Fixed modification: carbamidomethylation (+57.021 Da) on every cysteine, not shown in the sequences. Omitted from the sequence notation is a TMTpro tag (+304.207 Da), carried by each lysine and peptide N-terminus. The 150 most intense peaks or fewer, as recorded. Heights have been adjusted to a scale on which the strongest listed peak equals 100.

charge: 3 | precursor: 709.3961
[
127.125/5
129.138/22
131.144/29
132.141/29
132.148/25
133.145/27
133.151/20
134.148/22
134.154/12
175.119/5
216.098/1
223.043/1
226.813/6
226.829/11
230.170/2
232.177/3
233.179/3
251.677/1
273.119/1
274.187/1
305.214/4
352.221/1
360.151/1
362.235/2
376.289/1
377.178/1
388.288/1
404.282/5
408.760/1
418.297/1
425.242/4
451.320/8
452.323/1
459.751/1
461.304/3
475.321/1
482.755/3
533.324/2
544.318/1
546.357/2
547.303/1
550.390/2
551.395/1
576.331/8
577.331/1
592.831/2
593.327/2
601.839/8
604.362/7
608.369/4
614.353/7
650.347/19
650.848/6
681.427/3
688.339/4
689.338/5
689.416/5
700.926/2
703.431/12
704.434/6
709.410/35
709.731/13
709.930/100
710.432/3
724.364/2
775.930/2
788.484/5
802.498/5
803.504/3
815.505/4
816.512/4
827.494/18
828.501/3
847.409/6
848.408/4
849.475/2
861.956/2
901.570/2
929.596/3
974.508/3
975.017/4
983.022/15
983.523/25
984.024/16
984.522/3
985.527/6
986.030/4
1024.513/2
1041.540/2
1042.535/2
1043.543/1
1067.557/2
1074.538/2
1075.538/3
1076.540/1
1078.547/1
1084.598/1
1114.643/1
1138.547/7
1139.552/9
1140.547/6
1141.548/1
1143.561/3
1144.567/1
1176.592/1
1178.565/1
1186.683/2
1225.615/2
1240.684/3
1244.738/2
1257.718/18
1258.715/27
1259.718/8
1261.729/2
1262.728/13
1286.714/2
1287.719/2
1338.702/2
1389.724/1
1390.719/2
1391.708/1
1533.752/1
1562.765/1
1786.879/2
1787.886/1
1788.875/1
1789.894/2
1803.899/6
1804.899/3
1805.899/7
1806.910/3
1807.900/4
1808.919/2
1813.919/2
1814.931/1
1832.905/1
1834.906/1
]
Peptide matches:
* VGDIVIFNDGYGVK with a sodium ion in place of a proton (+21.982 Da); the site is not settled (highly likely)
Precursor neutral mass: 2125.166 Da
Matched peaks: 131.14 [tag reporter]; 132.14 [tag reporter]; 133.15 [tag reporter]; 132.15 [tag reporter]; 134.15 [tag reporter]; 129.14 [tag reporter]; 133.15 [tag reporter]; 827.49 [y5]; 134.15 [tag reporter]; 576.33 [b3]; 451.32 [y1]; 689.42 [b4]; 127.13 [tag reporter]; 788.48 [b5]; 404.28 [b1]; 305.21 [intact tag]; 828.50 [y5 isotope]; 461.30 [b2]; 482.76 [y6 2+]; 775.93 [y11 2+]; 901.57 [b6]; 1338.70 [y9]; 1225.62 [y8]; 550.39 [y2]; 861.96 [y13 2+]; 452.32 [y1 isotope]; 376.29 [a1]; 577.33 [b3 isotope]; 1078.55 [y7]; 551.40 [y2 isotope]

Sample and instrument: Protein cleavage by trypsin. The measurements were made on Orbitrap Fusion Lumos.